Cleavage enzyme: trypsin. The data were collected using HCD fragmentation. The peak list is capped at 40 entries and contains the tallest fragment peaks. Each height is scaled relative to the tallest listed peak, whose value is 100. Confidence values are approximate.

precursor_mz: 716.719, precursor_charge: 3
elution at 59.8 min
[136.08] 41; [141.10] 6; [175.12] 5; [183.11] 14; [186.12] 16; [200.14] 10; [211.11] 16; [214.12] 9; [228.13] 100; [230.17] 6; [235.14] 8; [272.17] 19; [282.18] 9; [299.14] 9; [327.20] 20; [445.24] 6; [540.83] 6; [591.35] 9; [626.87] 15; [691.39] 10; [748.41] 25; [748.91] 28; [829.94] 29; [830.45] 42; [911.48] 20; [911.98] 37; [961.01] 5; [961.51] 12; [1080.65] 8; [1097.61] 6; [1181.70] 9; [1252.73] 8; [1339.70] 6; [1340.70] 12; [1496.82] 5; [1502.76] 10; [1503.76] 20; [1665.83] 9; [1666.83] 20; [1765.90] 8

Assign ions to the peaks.
y(1) +R: 175.12
y(2) +P: 272.17
y(3)++ +V: 186.12
y(7): 1080.65
y(7)++: 540.83
y(8) +T: 1181.70
y(8)++: 591.35
y(9) +A: 1252.73
y(9)++: 626.87
y(10)++ +E: 691.39
y(11)++ +N: 748.41
y(12)++ +Y: 829.94
y(13)++ +Y: 911.48
y(14)++ +V: 961.01
b(2) +IN: 228.13
b(3) +V: 327.20
b(2)-NH3: 211.11
a(2): 200.14
int(NV): 214.12
imm(Y): 136.08
y(11)++ isotope: 748.91
y(12)++ isotope: 830.45
y(13)++ isotope: 911.98
y(14)++ isotope: 961.51

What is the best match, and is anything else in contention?
INVYYNEATGGK(tmtpro)YVPR (near certain, 99%)

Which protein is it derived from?
Tubulin beta-4B chain (Tubb4b, P68372, Mus musculus), residues 47 to 62.

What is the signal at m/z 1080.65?
At m/z 1080.65: y(7), corresponding to the last 7 residues (GGKYVPR), charge 1+.

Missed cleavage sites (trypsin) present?
1: after K12.

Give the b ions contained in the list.
b2 and b3.